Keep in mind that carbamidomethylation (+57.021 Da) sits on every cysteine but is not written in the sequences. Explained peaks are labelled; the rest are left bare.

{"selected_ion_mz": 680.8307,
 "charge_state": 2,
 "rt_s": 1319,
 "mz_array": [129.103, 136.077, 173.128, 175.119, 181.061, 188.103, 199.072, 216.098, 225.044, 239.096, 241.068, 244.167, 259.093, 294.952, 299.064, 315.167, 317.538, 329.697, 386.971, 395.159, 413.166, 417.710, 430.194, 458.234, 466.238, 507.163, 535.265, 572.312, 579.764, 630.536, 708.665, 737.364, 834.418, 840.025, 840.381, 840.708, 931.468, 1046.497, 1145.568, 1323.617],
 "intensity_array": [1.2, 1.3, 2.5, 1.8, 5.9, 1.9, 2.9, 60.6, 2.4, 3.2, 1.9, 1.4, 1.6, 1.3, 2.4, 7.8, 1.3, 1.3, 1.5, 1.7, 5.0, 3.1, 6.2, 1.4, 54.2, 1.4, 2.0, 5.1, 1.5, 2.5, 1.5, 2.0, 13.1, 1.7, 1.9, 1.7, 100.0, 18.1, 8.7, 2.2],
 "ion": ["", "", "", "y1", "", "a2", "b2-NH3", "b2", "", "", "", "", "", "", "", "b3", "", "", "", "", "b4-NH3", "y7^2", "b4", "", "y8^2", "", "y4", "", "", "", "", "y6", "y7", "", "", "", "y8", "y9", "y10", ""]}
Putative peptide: SQVDPPTTTMQR [99%]
Formula: C55H93N17O21S | Mass error: +1.2 ppm | Explained intensity: 85% | Backbone bonds with an ion: 7 of 11 | Source protein: GPI ethanolamine phosphate transferase 3, catalytic subunit (PIGO, Q8TEQ8) | Residues: 123-134 | Protein's organism: Homo sapiens

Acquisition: Derived from Homo sapiens. Digestion was done with trypsin. Fragment ions were generated by HCD.